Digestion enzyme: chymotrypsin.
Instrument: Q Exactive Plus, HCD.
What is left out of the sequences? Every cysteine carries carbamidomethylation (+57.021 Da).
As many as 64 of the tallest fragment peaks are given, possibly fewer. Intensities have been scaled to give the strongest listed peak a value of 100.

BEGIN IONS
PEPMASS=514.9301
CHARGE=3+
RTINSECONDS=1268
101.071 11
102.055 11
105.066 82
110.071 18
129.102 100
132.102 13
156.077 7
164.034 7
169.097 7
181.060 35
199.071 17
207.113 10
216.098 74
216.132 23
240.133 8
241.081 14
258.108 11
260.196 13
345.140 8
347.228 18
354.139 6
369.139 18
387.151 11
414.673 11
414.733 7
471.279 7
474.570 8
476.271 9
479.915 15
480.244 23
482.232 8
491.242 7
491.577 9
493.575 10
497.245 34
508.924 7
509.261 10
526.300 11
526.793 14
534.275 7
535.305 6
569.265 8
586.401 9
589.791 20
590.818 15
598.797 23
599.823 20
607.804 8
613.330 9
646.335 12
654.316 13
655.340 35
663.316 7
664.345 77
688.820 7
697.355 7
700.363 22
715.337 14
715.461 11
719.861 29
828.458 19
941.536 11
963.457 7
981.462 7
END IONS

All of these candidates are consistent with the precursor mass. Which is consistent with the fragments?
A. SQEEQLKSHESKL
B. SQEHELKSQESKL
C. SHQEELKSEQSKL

A fits best. Count the b and y ions that match: 15 for A, 8 for B and 3 for C.

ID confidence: 99%
Interpreted peaks: [(132.10, "y1 +L"), (260.20, "y2 +K"), (347.23, "y3 +S"), (476.27, "y4 +E"), (613.33, "y5 +H"), (700.36, "y6 +S"), (828.46, "y7 +K"), (414.73, "y7^2+"), (941.54, "y8 +L"), (471.28, "y8^2+"), (535.31, "y9^2+ +Q"), (599.82, "y10^2+ +E"), (664.35, "y11^2+ +E"), (216.10, "b2 +SQ"), (345.14, "b3 +E"), (526.30, "y9-H2O^2+"), (526.79, "y9-NH3^2+"), (590.82, "y10-H2O^2+"), (655.34, "y11-H2O^2+"), (719.86, "y12-NH3^2+"), (199.07, "b2-NH3"), (508.92, "precursor-H2O^3+"), (509.26, "precursor-NH3^3+"), (216.13, "int(KS)"), (258.11, "int(QE)"), (354.14, "int(SHE)"), (369.14, "int(QEE-H2O)"), (387.15, "int(QEE)"), (482.23, "int(KSHE)"), (101.07, "imm. Q"), (102.06, "imm. E"), (110.07, "imm. H")]